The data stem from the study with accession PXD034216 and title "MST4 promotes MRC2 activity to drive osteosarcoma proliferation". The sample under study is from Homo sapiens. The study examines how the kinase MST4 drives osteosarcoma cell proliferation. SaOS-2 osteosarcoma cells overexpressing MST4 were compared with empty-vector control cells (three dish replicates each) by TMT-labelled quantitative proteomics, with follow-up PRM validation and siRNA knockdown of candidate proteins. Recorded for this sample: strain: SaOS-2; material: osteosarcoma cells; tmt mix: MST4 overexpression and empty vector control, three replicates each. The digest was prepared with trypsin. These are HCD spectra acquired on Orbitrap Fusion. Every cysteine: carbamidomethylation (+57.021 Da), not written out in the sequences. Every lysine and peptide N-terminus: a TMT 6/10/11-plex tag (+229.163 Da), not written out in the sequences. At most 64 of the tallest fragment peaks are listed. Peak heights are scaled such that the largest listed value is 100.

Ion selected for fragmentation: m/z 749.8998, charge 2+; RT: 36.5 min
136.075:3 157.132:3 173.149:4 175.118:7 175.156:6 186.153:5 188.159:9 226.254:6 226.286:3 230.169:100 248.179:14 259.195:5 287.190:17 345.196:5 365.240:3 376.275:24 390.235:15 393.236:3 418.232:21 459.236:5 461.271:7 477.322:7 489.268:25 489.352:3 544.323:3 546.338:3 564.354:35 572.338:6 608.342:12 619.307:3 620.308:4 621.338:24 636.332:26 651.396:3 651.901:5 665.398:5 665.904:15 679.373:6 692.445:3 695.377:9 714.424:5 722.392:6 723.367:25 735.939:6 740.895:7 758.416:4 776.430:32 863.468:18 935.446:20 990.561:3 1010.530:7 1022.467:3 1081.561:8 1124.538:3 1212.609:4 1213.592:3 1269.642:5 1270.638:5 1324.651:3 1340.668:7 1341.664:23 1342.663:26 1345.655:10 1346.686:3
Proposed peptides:
* GMAFSPDSTK, probability 0.99
Share of listed intensity explained: 63% | Bonds covered: 9 of 9 | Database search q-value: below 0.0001 | Protein's organism: Homo sapiens | Precursor neutral mass: 1497.785 Da
Identified fragments: y1 = 376.28, y2 = 477.32, y3 = 564.35, y4 = 679.37, y5 = 776.43, y6 = 863.47, y7 = 1010.53, y8 = 1081.56, y9 = 1212.61, b1 = 287.19, b2 = 418.23, b3 = 489.27, b4 = 636.33, b5 = 723.37, b7 = 935.45, b8 = 1022.47, y3-H2O = 546.34, y5-H2O = 758.42, a1 = 259.20, a2 = 390.24, a3 = 461.27, a4 = 608.34, a5 = 695.38, prec-H2O^2 = 740.90, cleaved tag = 230.17